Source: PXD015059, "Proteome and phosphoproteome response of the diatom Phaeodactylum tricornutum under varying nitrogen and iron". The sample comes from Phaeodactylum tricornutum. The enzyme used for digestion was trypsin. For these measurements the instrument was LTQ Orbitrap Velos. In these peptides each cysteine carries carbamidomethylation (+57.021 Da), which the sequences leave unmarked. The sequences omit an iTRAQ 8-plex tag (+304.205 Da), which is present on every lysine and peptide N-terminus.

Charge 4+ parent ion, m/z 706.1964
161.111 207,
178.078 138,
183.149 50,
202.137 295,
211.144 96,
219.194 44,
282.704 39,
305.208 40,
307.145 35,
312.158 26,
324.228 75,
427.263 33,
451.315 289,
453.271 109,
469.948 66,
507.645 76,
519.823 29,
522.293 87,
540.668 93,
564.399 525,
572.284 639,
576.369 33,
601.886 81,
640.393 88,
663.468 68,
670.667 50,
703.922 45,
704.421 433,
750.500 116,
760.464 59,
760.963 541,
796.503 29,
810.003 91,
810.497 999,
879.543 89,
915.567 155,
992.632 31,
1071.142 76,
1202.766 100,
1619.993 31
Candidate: KVSN(+0.98)LQQLVPLLESVIK
Conf.: good, 90%
Other contenders: -
Modified residues: deamidation on N4
Theoretical neutral mass: 2820.7456 Da
Bond coverage: 12 of 16
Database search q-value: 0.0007
Source protein: Mitochondria-targeted chaperonin (CPN60_1, B7FQ72)
Position in protein: 250-266
Species: Phaeodactylum tricornutum
Measured neutral mass: 2820.756 Da
Order taken from the database: K1-N4, P10-L11
Annotated peaks: 451.315 -> y(1); 564.399 -> y(2); 282.704 -> y(2)(2+); 663.468 -> y(3); 750.500 -> y(4); 879.543 -> y(5); 992.632 -> y(6); 1202.766 -> y(8); 601.886 -> y(8)(2+); 519.823 -> b(4)(2+); 576.369 -> b(5)(2+); 640.393 -> b(6)(2+); 704.421 -> b(7)(2+); 760.963 -> b(8)(2+); 1619.993 -> b(9); 810.497 -> b(9)(2+); 915.567 -> b(11)(2+); 1071.142 -> b(14)-H2O(2+); 183.149 -> int(PL-CO); 211.144 -> int(PL); 324.228 -> int(PLL); 453.271 -> int(PLLE)